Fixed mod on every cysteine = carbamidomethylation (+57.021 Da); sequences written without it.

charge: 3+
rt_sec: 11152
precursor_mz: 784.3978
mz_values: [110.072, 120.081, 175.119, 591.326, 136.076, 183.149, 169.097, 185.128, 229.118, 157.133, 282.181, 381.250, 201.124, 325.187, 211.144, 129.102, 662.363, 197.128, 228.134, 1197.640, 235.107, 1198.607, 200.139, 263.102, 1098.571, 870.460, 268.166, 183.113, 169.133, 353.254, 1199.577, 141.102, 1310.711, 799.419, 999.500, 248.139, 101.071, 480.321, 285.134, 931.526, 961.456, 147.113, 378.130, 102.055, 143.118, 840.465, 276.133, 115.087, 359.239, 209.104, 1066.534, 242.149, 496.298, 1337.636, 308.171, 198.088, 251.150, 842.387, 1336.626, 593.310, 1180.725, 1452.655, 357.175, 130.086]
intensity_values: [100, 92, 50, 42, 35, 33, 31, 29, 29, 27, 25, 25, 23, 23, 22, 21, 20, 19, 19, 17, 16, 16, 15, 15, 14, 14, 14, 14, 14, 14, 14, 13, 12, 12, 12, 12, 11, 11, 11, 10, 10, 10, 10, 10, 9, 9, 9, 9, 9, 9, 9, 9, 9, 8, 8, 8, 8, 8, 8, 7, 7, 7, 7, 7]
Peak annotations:
110.072	immonium H
120.081	immonium F
175.119	y1
591.326	y5
136.076	immonium Y
169.097	internal AP
229.118	b2
201.124	a2
325.187	internal APGV
662.363	y6
1197.640	y11
235.107	internal DF-CO
263.102	internal DF
1098.571	y10
870.460	y8
141.102	internal AP-CO
1310.711	y12
799.419	y7
999.500	y9
378.130	internal DFD
102.055	immonium E
209.104	internal AH
308.171	internal GLH
251.150	internal LH
Proposed sequence: IDFDAGDGLHLVVEAHAPGVYR - 90%
Modified residues: none | Chemical formula: C106H159N29O32 | Monoisotopic mass: 2350.1706 Da | Precursor error: +0.4 ppm | Bond coverage: 10 of 21 | Protein's organism: Bordetella bronchiseptica | Residues whose order the peaks leave open: I1-D2, F3-H10, P18-Y21

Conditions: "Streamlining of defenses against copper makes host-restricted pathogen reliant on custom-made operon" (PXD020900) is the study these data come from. The sample was sourced from Bordetella bronchiseptica. Sample details: material: cells; medium: Stainer-Scholte medium. The protease used was trypsin. The experiment used Q Exactive as its mass spectrometer.